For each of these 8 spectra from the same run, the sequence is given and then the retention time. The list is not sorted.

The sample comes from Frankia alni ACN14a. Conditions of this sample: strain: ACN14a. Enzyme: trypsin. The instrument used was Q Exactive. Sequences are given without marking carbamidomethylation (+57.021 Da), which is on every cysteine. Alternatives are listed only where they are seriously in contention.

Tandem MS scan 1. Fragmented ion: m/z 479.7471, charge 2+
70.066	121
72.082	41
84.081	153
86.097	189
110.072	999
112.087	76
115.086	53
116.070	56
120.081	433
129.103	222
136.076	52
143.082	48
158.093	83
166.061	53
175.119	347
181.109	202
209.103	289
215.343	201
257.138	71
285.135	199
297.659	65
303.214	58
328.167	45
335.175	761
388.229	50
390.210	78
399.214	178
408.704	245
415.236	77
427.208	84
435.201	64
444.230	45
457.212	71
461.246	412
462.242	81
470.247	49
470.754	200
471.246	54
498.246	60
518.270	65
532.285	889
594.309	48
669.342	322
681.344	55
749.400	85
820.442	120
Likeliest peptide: AAFHAAAGSR - 0.99
Peak annotations: 175.12: y1, 390.21: y4, 461.25: y5, 532.29: y6, 669.34: y7, 335.18: y7^2+, 444.23: y9^2+, 143.08: b2, 427.21: b4, 498.25: b5, 158.09: y1-NH3, 115.09: a2, 399.21: a4, 181.11: internal HA-CO, 209.10: internal HA, 257.14: internal FH-CO, 285.14: internal FH, 110.07: imm H, 112.09: imm R-NH3, 120.08: imm F
tR = 10.2 min

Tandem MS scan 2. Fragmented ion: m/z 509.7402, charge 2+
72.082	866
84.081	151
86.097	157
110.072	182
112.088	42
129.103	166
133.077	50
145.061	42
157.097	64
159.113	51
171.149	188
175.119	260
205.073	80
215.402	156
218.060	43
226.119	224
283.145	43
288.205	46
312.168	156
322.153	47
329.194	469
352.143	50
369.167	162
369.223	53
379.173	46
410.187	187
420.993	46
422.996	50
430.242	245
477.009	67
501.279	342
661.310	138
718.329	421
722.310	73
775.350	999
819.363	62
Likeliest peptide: GSVGGCATPGR - 0.99
Peak annotations: 175.12: y1, 329.19: y3, 430.24: y4, 501.28: y5, 661.31: y6, 718.33: y7, 775.35: y8, 145.06: b2, 312.17: y3-NH3, 322.15: y6-H2O^2+, 379.17: y8-H2O^2+, 226.12: b3-H2O, 283.15: b4-H2O, 129.10: internal VG-CO, 157.10: internal VG, 218.06: internal GC, 72.08: imm V, 112.09: imm R-NH3
tR = 12.2 min

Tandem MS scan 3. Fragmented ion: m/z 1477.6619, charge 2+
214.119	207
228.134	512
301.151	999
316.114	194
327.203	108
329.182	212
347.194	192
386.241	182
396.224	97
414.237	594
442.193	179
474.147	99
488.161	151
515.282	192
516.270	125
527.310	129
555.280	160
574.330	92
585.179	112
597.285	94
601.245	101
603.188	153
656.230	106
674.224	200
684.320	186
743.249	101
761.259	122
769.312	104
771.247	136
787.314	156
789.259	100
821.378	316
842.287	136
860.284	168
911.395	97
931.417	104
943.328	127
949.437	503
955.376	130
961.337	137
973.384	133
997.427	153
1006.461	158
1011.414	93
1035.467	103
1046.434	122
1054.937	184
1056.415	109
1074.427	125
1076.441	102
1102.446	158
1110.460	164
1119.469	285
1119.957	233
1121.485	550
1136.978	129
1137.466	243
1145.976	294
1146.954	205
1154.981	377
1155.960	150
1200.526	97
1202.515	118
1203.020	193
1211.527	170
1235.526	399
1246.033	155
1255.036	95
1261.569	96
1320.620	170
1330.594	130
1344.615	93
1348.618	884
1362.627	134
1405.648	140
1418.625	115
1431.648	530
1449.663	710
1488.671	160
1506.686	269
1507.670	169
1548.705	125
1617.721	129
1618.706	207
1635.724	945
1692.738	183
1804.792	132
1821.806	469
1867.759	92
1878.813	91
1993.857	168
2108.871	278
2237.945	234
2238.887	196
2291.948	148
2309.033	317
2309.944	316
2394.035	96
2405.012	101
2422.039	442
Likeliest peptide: SPEGAIEHQGDNLTGEGEGDDEAISVNLT - 0.99
Peak annotations: 347.19: y3, 1200.53: y23^2+, 442.19: b5, 555.28: b6, 684.32: b7, 821.38: b8, 949.44: b9, 1006.46: b10, 1121.49: b11, 1235.53: b12, 1348.62: b13, 1449.66: b14, 1506.69: b15, 1635.72: b16, 1692.74: b17, 1821.81: b18, 911.40: b18^2+, 1878.81: b19, 1993.86: b20, 997.43: b20^2+, 2108.87: b21, 1054.94: b21^2+, 2237.95: b22, 1119.47: b22^2+, 1154.98: b23^2+, 2422.04: b24, 1211.53: b24^2+, 1255.04: b25^2+, 329.18: y3-H2O, 515.28: y5-H2O, 516.27: y5-NH3, 931.42: b9-H2O, 1330.59: b13-H2O, 1431.65: b14-H2O, 1488.67: b15-H2O, 1617.72: b16-H2O, 1618.71: b16-NH3, 1804.79: b18-NH3, 1046.43: b21-NH3^2+, 1110.46: b22-H2O^2+, 2291.95: b23-NH3, 1145.98: b23-H2O^2+, 2405.01: b24-NH3, 1202.52: b24-H2O^2+, 1203.02: b24-NH3^2+, 1246.03: b25-H2O^2+, 1320.62: a13, 2394.04: a24, 214.12: internal VN, 228.13: internal NL, 301.15: internal SVN, 316.11: internal EGE, 327.20: internal VNL, 414.24: internal ISVN, 597.29: internal PEGAIE
tR = 50.9 min

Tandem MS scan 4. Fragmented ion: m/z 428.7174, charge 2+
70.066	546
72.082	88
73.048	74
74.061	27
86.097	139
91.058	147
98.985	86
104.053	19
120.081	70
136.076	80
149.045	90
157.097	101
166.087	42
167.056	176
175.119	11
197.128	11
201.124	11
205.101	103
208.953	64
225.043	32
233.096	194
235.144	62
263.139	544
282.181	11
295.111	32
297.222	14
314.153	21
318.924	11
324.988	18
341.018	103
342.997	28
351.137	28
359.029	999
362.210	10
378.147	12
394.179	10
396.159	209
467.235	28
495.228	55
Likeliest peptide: TMYVVPF - 0.95
Peak annotations: 166.09: y1, 263.14: y2, 362.21: y3, 233.10: b2, 396.16: b3, 495.23: b4, 378.15: b3-H2O, 74.06: a1, 205.10: a2, 467.24: a4, 197.13: internal VP, 295.11: internal MY, 394.18: internal MYV, 70.07: imm P, 72.08: imm V, 104.05: imm M, 120.08: imm F, 136.08: imm Y
tR = 59.3 min

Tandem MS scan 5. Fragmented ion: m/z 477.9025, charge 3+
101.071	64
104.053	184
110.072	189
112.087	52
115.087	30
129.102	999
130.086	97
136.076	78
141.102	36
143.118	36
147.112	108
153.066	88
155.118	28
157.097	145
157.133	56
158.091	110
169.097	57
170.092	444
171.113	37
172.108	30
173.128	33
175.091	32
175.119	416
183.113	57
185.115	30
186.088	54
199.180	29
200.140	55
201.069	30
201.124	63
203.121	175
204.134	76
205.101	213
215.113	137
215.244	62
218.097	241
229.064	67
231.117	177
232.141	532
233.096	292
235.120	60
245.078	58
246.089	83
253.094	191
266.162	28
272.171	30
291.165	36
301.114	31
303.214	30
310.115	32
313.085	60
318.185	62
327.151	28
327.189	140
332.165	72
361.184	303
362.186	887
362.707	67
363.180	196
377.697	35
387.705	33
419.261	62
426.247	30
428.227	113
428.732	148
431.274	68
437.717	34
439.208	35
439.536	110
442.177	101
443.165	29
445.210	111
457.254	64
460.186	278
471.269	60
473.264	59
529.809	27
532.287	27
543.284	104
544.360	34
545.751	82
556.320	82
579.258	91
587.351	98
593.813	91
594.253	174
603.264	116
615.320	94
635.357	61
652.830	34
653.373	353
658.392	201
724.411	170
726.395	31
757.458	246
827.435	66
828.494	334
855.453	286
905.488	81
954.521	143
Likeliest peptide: NMTMVMAPHKGSK - 0.99
Peak annotations: 147.11: y1, 291.17: y3, 419.26: y4, 556.32: y5, 653.37: y6, 327.19: y6^2+, 724.41: y7, 362.71: y7^2+, 855.45: y8, 428.23: y8^2+, 954.52: y9, 543.28: y10^2+, 593.81: y11^2+, 246.09: b2, 129.10: y1-H2O, 130.09: y1-NH3, 635.36: y6-H2O, 318.19: y6-H2O^2+, 229.06: b2-NH3, 218.10: a2, 332.17: internal TMV, 104.05: imm M, 110.07: imm H
tR = 18.1 min

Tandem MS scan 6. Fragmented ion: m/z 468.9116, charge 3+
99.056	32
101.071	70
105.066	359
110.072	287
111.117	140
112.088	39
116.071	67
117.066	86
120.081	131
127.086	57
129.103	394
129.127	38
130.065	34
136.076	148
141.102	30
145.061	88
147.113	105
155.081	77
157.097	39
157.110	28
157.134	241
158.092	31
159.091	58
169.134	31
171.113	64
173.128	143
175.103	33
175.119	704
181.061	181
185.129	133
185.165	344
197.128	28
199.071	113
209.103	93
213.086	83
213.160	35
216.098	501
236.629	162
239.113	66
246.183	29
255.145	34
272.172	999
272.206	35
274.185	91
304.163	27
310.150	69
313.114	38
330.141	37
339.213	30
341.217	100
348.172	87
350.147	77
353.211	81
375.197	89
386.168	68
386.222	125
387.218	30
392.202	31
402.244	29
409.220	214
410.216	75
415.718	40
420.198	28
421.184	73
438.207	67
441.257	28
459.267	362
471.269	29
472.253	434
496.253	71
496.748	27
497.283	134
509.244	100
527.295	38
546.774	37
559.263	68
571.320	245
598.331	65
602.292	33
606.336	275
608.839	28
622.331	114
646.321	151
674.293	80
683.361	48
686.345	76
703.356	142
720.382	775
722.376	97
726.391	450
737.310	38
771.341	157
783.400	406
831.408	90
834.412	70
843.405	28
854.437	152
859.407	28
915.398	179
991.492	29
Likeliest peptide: IAQTHAPDVPAER - 0.99
Peak annotations: 175.12: y1, 304.16: y2, 375.20: y3, 472.25: y4, 236.63: y4^2+, 571.32: y5, 686.35: y6, 783.40: y7, 392.20: y7^2+, 854.44: y8, 991.49: y9, 496.25: y9^2+, 546.77: y10^2+, 646.32: y12^2+, 185.13: b2, 622.33: b6, 834.41: b8, 157.11: y1-H2O, 158.09: y1-NH3, 602.29: y11-NH3^2+, 157.13: a2, 310.15: internal THA, 421.18: internal HAPD, 438.21: internal AQTH, 101.07: imm Q, 110.07: imm H, 112.09: imm R-NH3
tR = 19.6 min

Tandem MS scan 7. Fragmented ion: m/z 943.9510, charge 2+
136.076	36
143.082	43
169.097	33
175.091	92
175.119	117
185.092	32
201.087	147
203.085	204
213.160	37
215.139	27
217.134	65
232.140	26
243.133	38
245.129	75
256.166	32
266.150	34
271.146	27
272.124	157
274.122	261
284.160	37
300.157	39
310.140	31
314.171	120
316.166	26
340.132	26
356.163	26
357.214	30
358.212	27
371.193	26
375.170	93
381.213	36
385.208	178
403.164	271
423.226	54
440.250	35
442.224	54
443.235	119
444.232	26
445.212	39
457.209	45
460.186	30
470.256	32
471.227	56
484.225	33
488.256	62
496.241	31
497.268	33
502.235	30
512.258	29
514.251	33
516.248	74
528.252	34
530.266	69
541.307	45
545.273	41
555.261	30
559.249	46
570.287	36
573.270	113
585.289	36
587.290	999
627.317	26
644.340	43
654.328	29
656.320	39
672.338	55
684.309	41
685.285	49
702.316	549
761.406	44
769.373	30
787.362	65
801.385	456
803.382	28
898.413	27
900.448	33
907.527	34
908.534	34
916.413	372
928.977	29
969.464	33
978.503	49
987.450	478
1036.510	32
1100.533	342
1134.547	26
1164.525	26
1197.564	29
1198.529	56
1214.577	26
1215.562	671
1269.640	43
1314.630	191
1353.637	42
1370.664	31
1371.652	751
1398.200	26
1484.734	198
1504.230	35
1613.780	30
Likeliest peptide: MAAELGVDLADVN(deam)GSGPGGR - 0.99
Peak annotations: 175.12: y1, 232.14: y2, 443.24: y5, 530.27: y6, 587.29: y7, 702.32: y8, 801.39: y9, 916.41: y10, 987.45: y11, 1100.53: y12, 1215.56: y13, 1314.63: y14, 1371.65: y15, 1484.73: y16, 1613.78: y17, 203.09: b2, 274.12: b3, 403.16: b4, 516.25: b5, 573.27: b6, 672.34: b7, 787.36: b8, 900.45: b9, 512.26: y6-H2O, 684.31: y8-H2O, 685.29: y8-NH3, 1198.53: y13-NH3, 1353.64: y15-H2O, 555.26: b6-H2O, 654.33: b7-H2O, 175.09: a2, 375.17: a4, 488.26: a5, 545.27: a6, 644.34: a7, 143.08: internal AA, 201.09: internal AE, 215.14: internal EL-CO, 243.13: internal EL, 272.12: internal AAE, 300.16: internal ELG, 314.17: internal AEL, 371.19: internal AELG, 385.21: internal AAEL
tR = 52.2 min

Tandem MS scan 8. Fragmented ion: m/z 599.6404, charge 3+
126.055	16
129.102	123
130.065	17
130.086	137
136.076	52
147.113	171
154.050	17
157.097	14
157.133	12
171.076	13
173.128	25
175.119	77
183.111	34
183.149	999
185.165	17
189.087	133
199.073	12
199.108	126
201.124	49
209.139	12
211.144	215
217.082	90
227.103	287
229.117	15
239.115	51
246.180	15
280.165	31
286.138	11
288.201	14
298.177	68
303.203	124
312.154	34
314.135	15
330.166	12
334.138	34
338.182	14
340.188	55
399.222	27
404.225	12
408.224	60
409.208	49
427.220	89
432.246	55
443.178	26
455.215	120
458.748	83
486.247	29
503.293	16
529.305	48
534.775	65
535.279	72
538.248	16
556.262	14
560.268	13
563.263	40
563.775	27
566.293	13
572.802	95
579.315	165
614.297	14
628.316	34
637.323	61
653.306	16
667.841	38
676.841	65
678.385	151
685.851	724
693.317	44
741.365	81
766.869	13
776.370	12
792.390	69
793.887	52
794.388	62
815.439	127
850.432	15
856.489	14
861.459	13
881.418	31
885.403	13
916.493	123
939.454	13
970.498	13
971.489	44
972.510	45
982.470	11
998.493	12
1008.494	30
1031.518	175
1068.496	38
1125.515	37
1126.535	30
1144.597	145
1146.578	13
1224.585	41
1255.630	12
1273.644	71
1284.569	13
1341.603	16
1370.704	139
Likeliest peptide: PISEPELDTHVFEGVK - 0.99
Peak annotations: 147.11: y1, 246.18: y2, 303.20: y3, 432.25: y4, 579.32: y5, 678.39: y6, 815.44: y7, 408.22: y7^2+, 916.49: y8, 458.75: y8^2+, 1031.52: y9, 1144.60: y10, 572.80: y10^2+, 1273.64: y11, 637.32: y11^2+, 1370.70: y12, 685.85: y12^2+, 793.89: y14^2+, 850.43: y15^2+, 211.14: b2, 298.18: b3, 427.22: b4, 653.31: b6, 881.42: b8, 982.47: b9, 560.27: b10^2+, 776.37: b14^2+, 129.10: y1-H2O, 130.09: y1-NH3, 399.22: y7-H2O^2+, 1255.63: y11-H2O, 628.32: y11-H2O^2+, 676.84: y12-H2O^2+, 741.37: y13-H2O^2+, 280.17: b3-H2O, 409.21: b4-H2O, 183.15: a2, 157.10: internal GV, 173.13: internal IS-CO, 183.11: internal IS-H2O, 189.09: internal SE-CO, 199.07: internal SE-H2O, 199.11: internal EP-CO, 201.12: internal IS, 217.08: internal SE, 227.10: internal EP, 229.12: internal LD, 239.12: internal TH, 286.14: internal EGV, 312.15: internal ISE-H2O, 314.14: internal SEP, 330.17: internal ISE, 334.14: internal FEG, 338.18: internal THV, 340.19: internal PEL, 443.18: internal SEPE, 455.22: internal PELD, 556.26: internal PELDT, 693.32: internal PELDTH, 794.39: y14^2+ iso1
tR = 46.3 min